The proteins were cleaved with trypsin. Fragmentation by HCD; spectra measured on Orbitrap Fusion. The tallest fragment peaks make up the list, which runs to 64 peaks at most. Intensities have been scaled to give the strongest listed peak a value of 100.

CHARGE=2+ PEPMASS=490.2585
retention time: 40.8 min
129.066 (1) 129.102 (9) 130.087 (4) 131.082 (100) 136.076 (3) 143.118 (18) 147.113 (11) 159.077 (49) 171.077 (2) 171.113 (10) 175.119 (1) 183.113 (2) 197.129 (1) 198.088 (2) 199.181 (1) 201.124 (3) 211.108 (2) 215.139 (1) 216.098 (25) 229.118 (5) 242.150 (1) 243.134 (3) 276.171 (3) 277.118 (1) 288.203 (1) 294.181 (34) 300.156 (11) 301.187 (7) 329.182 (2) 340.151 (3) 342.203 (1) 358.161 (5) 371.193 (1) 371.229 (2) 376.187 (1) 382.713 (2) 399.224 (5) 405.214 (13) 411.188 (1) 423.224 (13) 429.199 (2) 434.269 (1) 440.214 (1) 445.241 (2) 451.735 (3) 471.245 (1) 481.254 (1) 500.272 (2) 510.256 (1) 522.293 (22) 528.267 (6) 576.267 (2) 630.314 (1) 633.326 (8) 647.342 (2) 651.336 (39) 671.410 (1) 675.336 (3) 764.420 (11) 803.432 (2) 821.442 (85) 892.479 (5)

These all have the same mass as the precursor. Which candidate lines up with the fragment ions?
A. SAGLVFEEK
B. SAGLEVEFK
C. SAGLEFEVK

B, that is, SAGLEVEFK. b and y ion matches: 9 for A, 12 for B and 10 for C.

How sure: 0.99
Identified fragments:
147.113 y1
294.181 y2
423.224 y3
522.293 y4
651.336 y5
764.420 y6
382.713 y6²⁺
821.442 y7
892.479 y8
159.077 b2
216.098 b3
329.182 b4
129.102 y1-H2O
130.087 y1-NH3
276.171 y2-H2O
405.214 y3-H2O
633.326 y5-H2O
803.432 y7-H2O
198.088 b3-H2O
440.214 b5-H2O
131.082 a2
301.187 a4
481.254 precursor-H2O²⁺
129.066 int AG
143.118 int GL-CO
171.113 int GL
201.124 int EV-CO
211.108 int EV-H2O
215.139 int LE-CO
229.118 int EV
242.150 int AGL
243.134 int LE
277.118 int EF
300.156 int GLE
340.151 int EVE-H2O
342.203 int LEV
358.161 int EVE
371.193 int AGLE
376.187 int VEF
399.224 int GLEV
471.245 int LEVE